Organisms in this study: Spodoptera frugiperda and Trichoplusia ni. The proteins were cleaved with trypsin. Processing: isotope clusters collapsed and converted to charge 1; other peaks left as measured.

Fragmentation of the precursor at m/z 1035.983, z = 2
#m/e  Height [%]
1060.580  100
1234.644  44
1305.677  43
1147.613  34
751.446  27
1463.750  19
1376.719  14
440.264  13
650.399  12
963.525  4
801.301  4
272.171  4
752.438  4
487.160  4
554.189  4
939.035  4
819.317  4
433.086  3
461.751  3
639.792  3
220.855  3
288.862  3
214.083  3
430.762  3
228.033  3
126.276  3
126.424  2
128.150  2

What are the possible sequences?
SSSDSGSSAASSPPDTPLPAPR (prob. 99%)

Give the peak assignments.
272.171  y2
440.264  y4
650.399  y6
751.446  y7
819.317  b10-H2O
963.525  y9
1060.580  y10
1147.613  y11
1234.644  y12
1305.677  y13
1376.719  y14
1463.750  y15

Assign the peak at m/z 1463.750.
The identity of the m/z 1463.750 peak is y15: the last 15 residues (SAASSPPDTPLPAPR), charge 1+.